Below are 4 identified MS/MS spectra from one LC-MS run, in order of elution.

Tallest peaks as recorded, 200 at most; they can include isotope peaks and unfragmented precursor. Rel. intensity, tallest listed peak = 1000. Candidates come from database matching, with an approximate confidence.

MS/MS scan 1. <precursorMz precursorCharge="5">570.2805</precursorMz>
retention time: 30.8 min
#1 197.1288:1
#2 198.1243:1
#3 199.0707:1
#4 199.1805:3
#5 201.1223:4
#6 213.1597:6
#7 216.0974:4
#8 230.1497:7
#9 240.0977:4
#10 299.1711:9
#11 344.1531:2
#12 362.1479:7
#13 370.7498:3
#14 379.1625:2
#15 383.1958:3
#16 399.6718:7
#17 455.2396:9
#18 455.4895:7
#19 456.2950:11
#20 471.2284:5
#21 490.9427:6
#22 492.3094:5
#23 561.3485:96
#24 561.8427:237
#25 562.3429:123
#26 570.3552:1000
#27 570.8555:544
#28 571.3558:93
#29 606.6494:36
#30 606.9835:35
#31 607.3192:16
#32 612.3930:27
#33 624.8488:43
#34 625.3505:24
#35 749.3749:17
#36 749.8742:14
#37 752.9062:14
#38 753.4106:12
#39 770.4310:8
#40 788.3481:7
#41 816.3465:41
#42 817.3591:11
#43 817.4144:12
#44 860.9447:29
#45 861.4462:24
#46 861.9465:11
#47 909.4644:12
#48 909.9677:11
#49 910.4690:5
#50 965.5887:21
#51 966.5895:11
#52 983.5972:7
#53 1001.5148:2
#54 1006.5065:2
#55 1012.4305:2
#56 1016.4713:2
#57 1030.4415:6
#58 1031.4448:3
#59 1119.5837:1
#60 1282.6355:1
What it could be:
* REGAGDTEVDPSEQQPQQHNLSLRR (probable, 90%)
Labelled peaks: y10^2 624.85, y12^2 752.91, y14^2 860.94, y15^2 909.46, y15^3 606.65, b5 471.23, b7^2 344.15, b8 816.35, b10 1030.44, b8-18^2 399.67, b10-18 1012.43, a8 788.35, y15^3 13C 606.98, y15^3 13C2 607.32, y10^2 13C 625.35, y12^2 13C 753.41, y14^2 13C 861.45, y14^2 13C2 861.95, y15^2 13C 909.97, y15^2 13C2 910.47, b10 13C 1031.44

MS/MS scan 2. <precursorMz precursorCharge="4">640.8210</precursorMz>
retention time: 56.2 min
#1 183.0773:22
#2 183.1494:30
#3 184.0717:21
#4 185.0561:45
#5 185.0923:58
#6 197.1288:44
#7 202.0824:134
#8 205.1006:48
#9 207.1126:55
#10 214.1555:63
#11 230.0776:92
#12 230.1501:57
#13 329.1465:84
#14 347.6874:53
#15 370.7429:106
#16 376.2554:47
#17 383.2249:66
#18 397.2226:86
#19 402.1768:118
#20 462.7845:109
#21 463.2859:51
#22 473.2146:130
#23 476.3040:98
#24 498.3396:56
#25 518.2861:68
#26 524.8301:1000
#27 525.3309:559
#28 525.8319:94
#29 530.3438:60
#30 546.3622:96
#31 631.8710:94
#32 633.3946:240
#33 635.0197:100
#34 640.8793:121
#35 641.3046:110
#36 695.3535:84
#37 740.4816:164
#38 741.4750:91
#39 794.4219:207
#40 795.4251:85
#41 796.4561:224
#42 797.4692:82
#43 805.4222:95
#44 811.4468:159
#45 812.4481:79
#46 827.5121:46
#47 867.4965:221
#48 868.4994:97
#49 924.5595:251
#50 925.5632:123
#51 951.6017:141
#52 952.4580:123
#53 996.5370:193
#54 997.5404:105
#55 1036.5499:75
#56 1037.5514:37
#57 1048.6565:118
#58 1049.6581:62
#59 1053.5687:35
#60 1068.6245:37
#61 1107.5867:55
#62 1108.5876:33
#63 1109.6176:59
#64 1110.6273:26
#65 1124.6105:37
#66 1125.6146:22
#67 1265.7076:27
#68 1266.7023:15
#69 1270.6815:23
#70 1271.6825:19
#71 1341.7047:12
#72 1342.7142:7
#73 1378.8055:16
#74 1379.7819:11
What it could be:
* NSSPSISPNTSFASDGSPSPLGGIKR (probable, 90%)
Labelled peaks: y5 530.34, y7 740.48, y7^2 370.74, y8 827.51, y9 924.56, y9^2 462.78, y11 1068.62, y13 1270.68, y14 1341.70, b2 202.08, b2-18 184.07, b2-17 185.06, y9^2 13C 463.29, y9 13C 925.56, y13 13C 1271.68, y14 13C 1342.71
Probably co-isolated: QLYHLGVIEAYSGLTKK, charge 3, m/z 640.69; its peaks: y3 376.26, y5 546.36, y6 633.39, y7 796.46, b7 811.45, y8 867.50, y9 996.54, b9 1053.57, y10 1109.62, b10 1124.61, y12 1265.71, y13 1378.81

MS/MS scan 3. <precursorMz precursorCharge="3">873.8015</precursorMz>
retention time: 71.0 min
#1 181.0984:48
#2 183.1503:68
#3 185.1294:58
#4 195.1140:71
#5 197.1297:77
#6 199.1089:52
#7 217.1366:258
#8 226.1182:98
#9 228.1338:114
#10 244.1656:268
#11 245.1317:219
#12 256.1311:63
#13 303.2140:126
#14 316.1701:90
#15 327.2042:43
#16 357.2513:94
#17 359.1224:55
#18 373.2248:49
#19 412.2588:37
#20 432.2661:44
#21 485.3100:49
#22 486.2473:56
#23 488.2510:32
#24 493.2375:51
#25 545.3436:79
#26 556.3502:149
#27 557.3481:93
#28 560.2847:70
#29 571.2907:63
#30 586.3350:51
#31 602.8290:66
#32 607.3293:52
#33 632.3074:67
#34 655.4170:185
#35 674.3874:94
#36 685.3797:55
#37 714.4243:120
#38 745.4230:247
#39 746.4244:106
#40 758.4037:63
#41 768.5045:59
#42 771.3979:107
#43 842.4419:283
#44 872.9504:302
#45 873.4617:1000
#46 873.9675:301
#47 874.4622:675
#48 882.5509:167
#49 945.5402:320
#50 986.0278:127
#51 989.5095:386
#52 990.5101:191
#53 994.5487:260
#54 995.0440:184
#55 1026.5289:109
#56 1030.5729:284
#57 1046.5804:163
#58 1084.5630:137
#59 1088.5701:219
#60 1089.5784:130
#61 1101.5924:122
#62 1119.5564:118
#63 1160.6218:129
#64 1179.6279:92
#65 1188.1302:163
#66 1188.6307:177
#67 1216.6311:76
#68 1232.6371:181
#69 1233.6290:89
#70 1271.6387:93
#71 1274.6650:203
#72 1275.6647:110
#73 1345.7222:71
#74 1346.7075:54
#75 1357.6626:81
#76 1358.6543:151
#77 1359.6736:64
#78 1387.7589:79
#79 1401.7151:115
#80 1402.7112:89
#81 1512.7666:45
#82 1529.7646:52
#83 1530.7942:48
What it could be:
* LMASTQPFKDIINNTSLAELEKR (secure, 99%)
Labelled peaks: y2 303.21, y3 432.27, y4 545.34, y5 674.39, y6 745.42, y8 945.54, y9 1046.58, y10 1160.62, y11 1274.67, y12 1387.76, y17^2 994.55, y21^2 1188.13, b2 245.13, b3 316.17, b6 632.31, b10 1119.56, b10^2 560.28, b11 1232.64, b12 1345.72, y12-18^2 685.38, y17-17^2 986.03, y21-17^2 1179.63, b5-18 486.25, a2 217.14, internal LA 185.13, internal QP 226.12, internal IN 228.13, internal PFK 373.22, internal PFKD 488.25, internal PFKDII 714.42, y6 13C 746.42, y17^2 13C 995.04, y21^2 13C 1188.63, y11 13C 1275.66

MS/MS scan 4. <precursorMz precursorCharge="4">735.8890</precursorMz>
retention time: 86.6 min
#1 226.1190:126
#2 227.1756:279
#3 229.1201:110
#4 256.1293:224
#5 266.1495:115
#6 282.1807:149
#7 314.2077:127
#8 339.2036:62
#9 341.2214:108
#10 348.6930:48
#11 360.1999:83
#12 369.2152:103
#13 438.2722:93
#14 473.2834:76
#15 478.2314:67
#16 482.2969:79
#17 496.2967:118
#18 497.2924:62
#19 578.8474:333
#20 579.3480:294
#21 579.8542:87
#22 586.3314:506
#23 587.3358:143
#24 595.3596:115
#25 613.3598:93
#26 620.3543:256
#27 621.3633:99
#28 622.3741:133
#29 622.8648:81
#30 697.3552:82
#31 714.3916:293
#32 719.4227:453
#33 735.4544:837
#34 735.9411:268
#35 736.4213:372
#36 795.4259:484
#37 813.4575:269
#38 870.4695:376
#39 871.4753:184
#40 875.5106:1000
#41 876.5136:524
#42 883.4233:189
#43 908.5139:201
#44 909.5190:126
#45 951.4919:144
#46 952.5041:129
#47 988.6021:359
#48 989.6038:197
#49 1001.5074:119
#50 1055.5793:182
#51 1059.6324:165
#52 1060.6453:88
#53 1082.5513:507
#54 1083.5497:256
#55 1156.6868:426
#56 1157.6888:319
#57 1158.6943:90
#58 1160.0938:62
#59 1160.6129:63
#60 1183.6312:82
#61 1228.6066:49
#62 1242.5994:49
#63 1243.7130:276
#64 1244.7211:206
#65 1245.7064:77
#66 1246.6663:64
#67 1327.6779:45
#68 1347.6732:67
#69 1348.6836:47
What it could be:
* TVTRVPSEPDPPAPLAEGAFLAETSFLK (probable, 90%)
Labelled peaks: y7 795.43, y8 908.51, y9 1055.58, y11 1183.63, b8 870.47, b10 1082.55, b8 13C 871.48, y8 13C 909.52, b10 13C 1083.55

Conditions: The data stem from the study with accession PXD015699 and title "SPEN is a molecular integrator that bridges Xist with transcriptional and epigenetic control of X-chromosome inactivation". The sample derives from Mus musculus. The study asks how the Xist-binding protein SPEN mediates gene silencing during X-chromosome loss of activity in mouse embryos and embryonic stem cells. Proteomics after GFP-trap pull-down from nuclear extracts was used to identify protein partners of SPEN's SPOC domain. Proteins were subjected to digestion with trypsin. MS2 spectra: HCD, acquired on Q Exactive HF-X.